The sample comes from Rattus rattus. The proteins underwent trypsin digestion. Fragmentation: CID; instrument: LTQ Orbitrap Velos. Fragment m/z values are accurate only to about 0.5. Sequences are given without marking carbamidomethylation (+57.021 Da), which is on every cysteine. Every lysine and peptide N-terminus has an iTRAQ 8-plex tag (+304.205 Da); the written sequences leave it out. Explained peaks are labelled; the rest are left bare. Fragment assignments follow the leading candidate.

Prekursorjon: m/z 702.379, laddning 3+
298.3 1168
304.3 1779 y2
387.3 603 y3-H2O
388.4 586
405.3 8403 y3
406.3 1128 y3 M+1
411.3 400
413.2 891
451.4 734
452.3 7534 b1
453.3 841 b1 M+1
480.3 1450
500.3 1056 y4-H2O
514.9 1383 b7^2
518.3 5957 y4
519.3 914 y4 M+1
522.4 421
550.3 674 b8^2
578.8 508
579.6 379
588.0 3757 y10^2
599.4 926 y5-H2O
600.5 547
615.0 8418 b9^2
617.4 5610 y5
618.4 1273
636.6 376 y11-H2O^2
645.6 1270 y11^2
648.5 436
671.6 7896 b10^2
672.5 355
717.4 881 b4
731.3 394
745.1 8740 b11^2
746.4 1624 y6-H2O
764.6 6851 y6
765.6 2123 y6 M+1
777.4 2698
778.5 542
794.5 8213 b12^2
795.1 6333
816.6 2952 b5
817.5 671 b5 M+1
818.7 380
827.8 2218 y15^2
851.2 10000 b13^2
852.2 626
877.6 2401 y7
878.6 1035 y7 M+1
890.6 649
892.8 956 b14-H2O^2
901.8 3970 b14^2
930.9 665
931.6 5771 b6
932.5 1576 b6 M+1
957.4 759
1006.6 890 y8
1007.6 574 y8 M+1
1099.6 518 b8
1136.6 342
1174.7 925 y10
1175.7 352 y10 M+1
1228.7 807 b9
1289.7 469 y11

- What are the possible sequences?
  M[Oxidation]PPAVDPAELFVLTER
ID confidence: very high
Close rivals: none

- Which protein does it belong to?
  Small ribosomal subunit protein mS26 (Mrps26, Q9EPJ3, Rattus norvegicus), residues 44 to 59 (shared; other genes: 1).

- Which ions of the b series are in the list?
  b1, b4, b5, b6, b7, b8, b9, b10, b11, b12, b13 and b14.

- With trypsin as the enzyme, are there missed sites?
  Missed cleavages: none.